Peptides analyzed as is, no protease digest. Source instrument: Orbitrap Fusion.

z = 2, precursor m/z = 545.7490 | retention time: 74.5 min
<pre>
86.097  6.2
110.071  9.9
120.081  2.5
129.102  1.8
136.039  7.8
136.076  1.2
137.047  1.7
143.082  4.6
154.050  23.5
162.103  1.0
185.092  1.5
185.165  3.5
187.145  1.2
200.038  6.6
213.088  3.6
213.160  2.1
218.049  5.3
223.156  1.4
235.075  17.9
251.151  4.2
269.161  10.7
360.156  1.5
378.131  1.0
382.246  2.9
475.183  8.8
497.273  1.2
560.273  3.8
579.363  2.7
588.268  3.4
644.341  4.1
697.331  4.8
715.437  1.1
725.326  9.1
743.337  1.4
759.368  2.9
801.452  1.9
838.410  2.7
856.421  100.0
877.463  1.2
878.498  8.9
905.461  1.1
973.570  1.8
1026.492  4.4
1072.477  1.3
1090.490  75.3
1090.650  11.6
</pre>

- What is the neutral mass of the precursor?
  1089.483 Da, i.e. (m/z − 1.00728) × 2.

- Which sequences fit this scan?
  {"SM(ox)PDFDLHL": "99%"}

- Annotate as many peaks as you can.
  856.421 -> y7, 1090.490 -> precursor, 235.075 -> b2, 269.161 -> y2, 110.071 -> imm(H), 725.326 -> internal-PDFDLH, 475.183 -> internal-PDFD, 86.097 -> imm(L/I), 251.151 -> y2-H2O, 644.341 -> y5, 213.088 -> internal-PD, 588.268 -> internal-PDFDL, 382.246 -> y3, 759.368 -> y6, 838.410 -> y7-H2O, 120.081 -> imm(F), 360.156 -> internal-PDF, 185.092 -> internal-PD-CO, 497.273 -> y4, 378.131 -> internal-DFD

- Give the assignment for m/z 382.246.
  The m/z 382.246 peak is y3, meaning the last 3 residues (LHL), charge 1+.

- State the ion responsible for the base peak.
  The signal at m/z 856.421 corresponds to y7, namely the last 7 residues (PDFDLHL), charge 1+.

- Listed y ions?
  y2, y3, y4, y5, y6 and y7.